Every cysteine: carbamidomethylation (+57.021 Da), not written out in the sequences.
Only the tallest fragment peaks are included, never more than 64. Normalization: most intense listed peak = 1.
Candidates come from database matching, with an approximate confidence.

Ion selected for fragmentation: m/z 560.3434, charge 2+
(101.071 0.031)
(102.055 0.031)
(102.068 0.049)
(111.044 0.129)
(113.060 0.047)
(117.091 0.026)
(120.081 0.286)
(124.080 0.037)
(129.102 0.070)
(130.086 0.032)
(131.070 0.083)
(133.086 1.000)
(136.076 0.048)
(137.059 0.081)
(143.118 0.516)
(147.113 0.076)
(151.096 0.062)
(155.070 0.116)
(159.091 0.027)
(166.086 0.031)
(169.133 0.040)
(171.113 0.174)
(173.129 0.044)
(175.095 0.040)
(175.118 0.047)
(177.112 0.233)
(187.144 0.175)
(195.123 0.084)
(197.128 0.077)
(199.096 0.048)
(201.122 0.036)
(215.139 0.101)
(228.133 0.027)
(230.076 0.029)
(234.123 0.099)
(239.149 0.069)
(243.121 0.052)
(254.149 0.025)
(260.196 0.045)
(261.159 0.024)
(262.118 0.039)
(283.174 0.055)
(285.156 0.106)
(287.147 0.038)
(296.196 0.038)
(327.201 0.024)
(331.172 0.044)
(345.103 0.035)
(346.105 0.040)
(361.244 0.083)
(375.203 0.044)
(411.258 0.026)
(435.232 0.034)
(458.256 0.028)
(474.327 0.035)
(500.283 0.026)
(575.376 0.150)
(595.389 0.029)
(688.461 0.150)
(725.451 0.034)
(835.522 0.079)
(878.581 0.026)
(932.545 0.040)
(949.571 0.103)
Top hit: GLNFLTLTLK, probability 0.99
Chemical formula: C53H90N12O14; Theoretical neutral mass: 1118.6699 Da; Matched intensity: 36%; Cleavages seen: 8 of 9; Precursor neutral mass: 1118.672 Da
Fragment ions: 120.081: F immonium, 129.102: y1-H2O, 130.086: y1-NH3, 143.118: a2, 147.113: y1, 171.113: b2, 260.196: y2, 285.156: b3, 361.244: y3, 375.203: LNF internal, 474.327: y4, 575.376: y5, 688.461: y6, 835.522: y7, 932.545: y8-NH3, 949.571: y8

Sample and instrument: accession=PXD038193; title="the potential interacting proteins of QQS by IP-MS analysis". Organism(s): Arabidopsis thaliana. Conditions of this sample: material: anthers; time: flower stage 12-15; genotype: wild type; extract: anti-FLAG immunoprecipitation. Proteolysis was carried out with trypsin. For these measurements the instrument was LTQ and fragmentation was done by HCD.